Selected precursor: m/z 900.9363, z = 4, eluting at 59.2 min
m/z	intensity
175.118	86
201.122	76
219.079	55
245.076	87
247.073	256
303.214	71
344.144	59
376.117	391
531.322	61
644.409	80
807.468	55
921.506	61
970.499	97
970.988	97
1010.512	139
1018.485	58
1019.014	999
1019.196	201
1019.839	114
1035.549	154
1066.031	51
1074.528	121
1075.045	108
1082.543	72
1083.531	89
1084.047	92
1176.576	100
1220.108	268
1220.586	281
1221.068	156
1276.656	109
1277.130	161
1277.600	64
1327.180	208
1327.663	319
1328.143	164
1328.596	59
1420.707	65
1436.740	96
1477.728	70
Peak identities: 175.12 y1, 201.12 int. VT, 219.08 a2, 245.08 int. DE, 247.07 b2, 303.21 y2, 344.14 int. DEV, 376.12 b3, 531.32 y4, 644.41 y5, 807.47 y6, 921.51 y7, 970.50 y17 2+, 1010.51 y18-NH3 2+, 1019.01 y18 2+, 1035.55 y8, 1074.53 y19-H2O 2+, 1075.05 y19-NH3 2+, 1083.53 y19 2+, 1176.58 y20 2+, 1220.11 y21 2+, 1276.66 y22 2+, 1327.18 y23 2+, 1436.74 y13, 1477.73 y26 2+
Peptide call: MDEVTADSVTLSWEPPKYDGGSSINNYIVEKR - 99%
Modifications: none; Calculated monoisotopic mass: 3599.7090 Da; Mass error: +2.0 ppm; Matched intensity: 67%; Bond coverage: 18 of 31; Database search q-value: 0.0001; Taxon: Mus musculus

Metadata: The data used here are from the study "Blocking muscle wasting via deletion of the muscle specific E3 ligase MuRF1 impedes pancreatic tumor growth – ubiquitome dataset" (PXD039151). The sample originates from Mus musculus. Sample conditions: material: tibialis anterior muscle (pooled); extract: diGly (K-ε-GG) ubiquitin remnant peptide enrichment. Protease for the digest: trypsin. How were the spectra acquired? On Orbitrap Fusion Lumos, using HCD.